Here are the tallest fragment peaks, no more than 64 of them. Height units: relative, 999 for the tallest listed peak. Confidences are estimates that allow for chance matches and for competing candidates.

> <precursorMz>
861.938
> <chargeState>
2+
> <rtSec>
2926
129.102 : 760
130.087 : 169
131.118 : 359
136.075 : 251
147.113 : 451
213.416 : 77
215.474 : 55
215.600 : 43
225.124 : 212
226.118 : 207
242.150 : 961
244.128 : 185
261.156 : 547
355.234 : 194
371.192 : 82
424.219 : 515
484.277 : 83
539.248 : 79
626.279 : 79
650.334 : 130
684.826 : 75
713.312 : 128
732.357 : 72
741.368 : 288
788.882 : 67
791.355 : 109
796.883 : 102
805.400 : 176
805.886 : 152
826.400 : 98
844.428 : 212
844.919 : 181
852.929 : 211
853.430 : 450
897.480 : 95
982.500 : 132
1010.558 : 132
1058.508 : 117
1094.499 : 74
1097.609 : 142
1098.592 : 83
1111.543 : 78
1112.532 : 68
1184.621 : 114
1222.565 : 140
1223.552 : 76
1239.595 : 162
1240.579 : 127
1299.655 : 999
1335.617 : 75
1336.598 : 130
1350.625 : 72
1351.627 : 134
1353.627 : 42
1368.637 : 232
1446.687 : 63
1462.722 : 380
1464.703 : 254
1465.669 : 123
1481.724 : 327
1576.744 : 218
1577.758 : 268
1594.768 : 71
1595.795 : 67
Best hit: LQLEQERLSSDYNK
Match confidence: secure
Calculated monoisotopic mass: 1721.8584 Da | Share of listed intensity explained: 81%
Labelled peaks: y1-H2O at 129.10, y1-NH3 at 130.09, imm. Y at 136.08, y1 at 147.11, b2-NH3 at 225.12, b2 at 242.15, y2-NH3 at 244.13, y2 at 261.16, b3 at 355.23, int. QLE at 371.19, y3 at 424.22, b4 at 484.28, y4 at 539.25, y5 at 626.28, b11^2 at 650.33, y11^2 at 684.83, y6 at 713.31, y12-H2O^2 at 732.36, b6 at 741.37, b13^2 at 788.88, y13-NH3^2 at 796.88, y13^2 at 805.40, y7 at 826.40, p-H2O^2 at 852.93, p-NH3^2 at 853.43, b7 at 897.48, y8 at 982.50, b8 at 1010.56, y9-NH3 at 1094.50, b9 at 1097.61, y9 at 1111.54, b10 at 1184.62, y10-NH3 at 1222.57, y10 at 1239.60, b11 at 1299.66, y11-H2O at 1350.63, y11-NH3 at 1351.63, y11 at 1368.64, b12 at 1462.72, y12-NH3 at 1464.70, y12 at 1481.72, b13 at 1576.74, b13 iso1 at 1577.76

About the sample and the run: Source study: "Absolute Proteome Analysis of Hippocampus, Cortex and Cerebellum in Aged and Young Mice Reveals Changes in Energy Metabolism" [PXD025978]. The sample is from Mus musculus. The digesting enzyme was trypsin. The measurements used Q Exactive HF as the mass spectrometer and HCD for fragmentation.